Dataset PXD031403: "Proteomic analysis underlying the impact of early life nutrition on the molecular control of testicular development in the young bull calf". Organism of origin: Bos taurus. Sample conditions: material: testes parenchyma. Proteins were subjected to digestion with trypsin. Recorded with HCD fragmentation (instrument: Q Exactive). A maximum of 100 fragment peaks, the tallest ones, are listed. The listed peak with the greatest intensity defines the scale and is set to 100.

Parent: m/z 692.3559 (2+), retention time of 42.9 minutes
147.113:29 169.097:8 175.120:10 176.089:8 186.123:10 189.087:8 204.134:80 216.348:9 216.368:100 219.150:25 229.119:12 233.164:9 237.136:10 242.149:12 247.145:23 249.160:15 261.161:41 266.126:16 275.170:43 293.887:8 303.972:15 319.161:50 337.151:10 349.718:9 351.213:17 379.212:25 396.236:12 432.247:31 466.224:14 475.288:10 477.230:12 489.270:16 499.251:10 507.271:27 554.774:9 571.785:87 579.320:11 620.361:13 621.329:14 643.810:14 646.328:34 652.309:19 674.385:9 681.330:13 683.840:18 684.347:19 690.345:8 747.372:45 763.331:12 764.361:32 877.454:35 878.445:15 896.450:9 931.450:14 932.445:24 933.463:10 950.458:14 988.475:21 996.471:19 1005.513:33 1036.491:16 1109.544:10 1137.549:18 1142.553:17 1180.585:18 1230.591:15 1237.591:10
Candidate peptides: {"AAVHQLC(cam)Q(deam)SLAGK": "99%"}
Error: -0.3 ppm
Intensity explained: 43%
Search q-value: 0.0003
From protein: Dihydropteridine reductase (QDPR, Q3T0Z7)
Residues: 153-165
Protein's organism: Bos taurus
Order not fixed by the main ion series: C7-Q8
Peak assignments: 147.113 is y1, 186.123 is y2-H2O, 204.134 is y2, 242.149 is b3, 275.170 is y3, 351.213 is a4, 379.212 is b4, 475.288 is y5, 507.271 is b5, 571.785 is y10 2+, 620.361 is b6, 621.329 is y11 2+, 683.840 is precursor-NH3 2+, 684.347 is precursor-NH3 2+ isotope, 764.361 is y7, 877.454 is y8, 988.475 is y9-NH3, 996.471 is b9, 1005.513 is y9, 1109.544 is b10, 1142.553 is y10, 1180.585 is b11, 1237.591 is b12